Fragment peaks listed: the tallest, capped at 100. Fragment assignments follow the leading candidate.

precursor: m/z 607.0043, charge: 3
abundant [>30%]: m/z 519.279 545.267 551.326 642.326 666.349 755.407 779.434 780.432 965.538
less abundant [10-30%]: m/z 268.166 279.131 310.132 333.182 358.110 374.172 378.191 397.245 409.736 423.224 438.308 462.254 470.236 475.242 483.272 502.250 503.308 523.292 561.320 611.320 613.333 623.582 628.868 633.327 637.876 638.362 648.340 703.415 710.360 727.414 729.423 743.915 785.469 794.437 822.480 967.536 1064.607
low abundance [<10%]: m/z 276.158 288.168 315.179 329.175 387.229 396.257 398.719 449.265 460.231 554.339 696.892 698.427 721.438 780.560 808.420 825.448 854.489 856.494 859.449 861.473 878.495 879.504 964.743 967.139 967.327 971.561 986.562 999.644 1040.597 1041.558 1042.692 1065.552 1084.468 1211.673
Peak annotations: 276.16 is y(2), 519.28 is y(4), 666.35 is y(5), 779.43 is y(6), 878.50 is y(7), 965.54 is y(8), 483.27 is y(8)^2, 1064.61 is y(9), 637.88 is y(11)^2, 743.92 is y(13)^2, 545.27 is b(5), 642.33 is b(6), 755.41 is b(7), 854.49 is b(8), 1040.60 is b(10), 502.25 is y(4)-NH3, 648.34 is y(5)-H2O, 861.47 is y(7)-NH3, 628.87 is y(11)-H2O^2, 315.18 is b(3)-H2O, 462.25 is b(9)-H2O^2, 727.41 is a(7), 397.25 is PIVS internal, 423.22 is PDPI internal, 879.50 is y(7) M+1
What it could be: {"FGKPDPIVSVIFKDEK": "secure"}
Mods: none | Molecular formula: C86H135N19O24 | Theoretical neutral mass: 1817.9927 Da | Error: -0.9 ppm | Backbone bonds with an ion: 10 of 15 | From protein: Myoferlin (MYOF, Q9NZM1) | Position in protein: 17-32 | Protein's organism: Homo sapiens | Observed mass: 1817.991 Da | Residues the ladder does not order: F1-K3, P4-D5, K13-D14, E15-K16

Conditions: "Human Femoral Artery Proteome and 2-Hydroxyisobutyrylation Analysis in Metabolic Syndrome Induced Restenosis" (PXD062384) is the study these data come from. The sample was prepared from Homo sapiens. Proteins were subjected to digestion with trypsin. Spectrometer: timsTOF Pro. Charge deconvolution was applied to those fragments whose charge was readable.